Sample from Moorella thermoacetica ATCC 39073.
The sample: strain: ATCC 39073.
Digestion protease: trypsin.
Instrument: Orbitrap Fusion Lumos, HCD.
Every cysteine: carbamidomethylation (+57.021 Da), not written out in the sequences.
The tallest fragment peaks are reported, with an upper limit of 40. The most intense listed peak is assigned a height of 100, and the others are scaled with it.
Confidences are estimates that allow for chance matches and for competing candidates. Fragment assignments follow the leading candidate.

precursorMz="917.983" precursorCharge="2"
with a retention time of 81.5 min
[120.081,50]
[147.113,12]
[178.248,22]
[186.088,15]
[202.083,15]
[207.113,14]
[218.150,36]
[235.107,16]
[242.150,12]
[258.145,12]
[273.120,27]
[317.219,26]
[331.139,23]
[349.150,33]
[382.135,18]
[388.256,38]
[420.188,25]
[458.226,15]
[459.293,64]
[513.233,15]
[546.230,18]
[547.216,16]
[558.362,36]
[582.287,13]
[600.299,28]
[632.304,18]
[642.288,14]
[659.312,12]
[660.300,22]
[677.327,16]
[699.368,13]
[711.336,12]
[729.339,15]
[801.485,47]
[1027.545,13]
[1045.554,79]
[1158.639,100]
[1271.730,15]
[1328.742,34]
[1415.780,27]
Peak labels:
147.113	y1 +K
218.150	y2 +A
317.219	y3 +V
388.256	y4 +A
459.293	y5 +A
558.362	y6 +V
801.485	y9 +GSV
1045.554	y11 +EN(+0.98)
1158.639	y12 +L
1271.730	y13 +I
1328.742	y14 +G
1415.780	y15 +S
235.107	b2 +FS
349.150	b3 +N
420.188	b4 +A
677.327	b7 +SGI
1027.545	y11-H2O
331.139	b3-H2O
546.230	b6-H2O
547.216	b6-NH3
659.312	b7-H2O
660.300	b7-NH3
207.113	a2
186.088	int. NA
202.083	int. SN
242.150	int. VAA
258.145	int. SGI
273.120	int. SNA
120.081	imm(F)
ID: FSNASGILEN(+0.98)GSVVAAVAK
Confidence: 98%
Calculated monoisotopic mass: 1833.9472 Da; Explained intensity: 82%; Backbone bonds with an ion: 14 of 18; Protein: Copper amine oxidase-like protein (Moth_2343, Q2RG10); Taxon: Moorella thermoacetica; Residues the ladder does not order: F1-S2, E9-N10, G11-V13